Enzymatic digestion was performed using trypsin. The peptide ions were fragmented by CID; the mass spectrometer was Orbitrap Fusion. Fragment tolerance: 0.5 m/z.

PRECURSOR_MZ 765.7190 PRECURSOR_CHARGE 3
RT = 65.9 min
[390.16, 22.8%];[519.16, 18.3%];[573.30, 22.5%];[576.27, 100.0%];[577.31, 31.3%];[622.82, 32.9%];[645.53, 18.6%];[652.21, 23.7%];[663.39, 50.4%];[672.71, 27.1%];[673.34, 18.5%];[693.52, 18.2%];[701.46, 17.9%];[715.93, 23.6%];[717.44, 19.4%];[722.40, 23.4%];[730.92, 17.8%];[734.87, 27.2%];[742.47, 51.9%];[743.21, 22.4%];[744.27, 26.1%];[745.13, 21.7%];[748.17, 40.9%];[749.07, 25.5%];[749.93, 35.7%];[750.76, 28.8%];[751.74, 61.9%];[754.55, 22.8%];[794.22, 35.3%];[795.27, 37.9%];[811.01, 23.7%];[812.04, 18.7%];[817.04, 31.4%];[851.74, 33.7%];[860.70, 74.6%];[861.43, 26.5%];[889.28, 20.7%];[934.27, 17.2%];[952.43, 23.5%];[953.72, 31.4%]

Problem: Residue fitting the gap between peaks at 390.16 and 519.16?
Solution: The step is 129.00; glutamate (E) has residue mass 129.04 and matches it.

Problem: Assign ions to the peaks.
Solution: y3 +TNR = 390.16 | y4 +E = 519.16 | y5 +G = 576.27 | y6 +S = 663.39 | y7 +M = 794.22 | y9 +SA = 952.43 | b10^2+ = 573.30 | b11^2+ +V = 622.82 | b12^2+ +V = 672.71 | b13^2+ +S = 715.93 | b14^2+ +A = 751.74 | b15^2+ +M = 817.04 | b16^2+ +S = 860.70 | b17^2+ +G = 889.28 | b18^2+ +E = 953.72 | y5 13C = 577.31

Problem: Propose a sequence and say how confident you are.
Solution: FRENGDDIVVVVSAMSGETNR
Conf.: 99%

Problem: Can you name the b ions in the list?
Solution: b10, b11, b12, b13, b14, b15, b16, b17 and b18.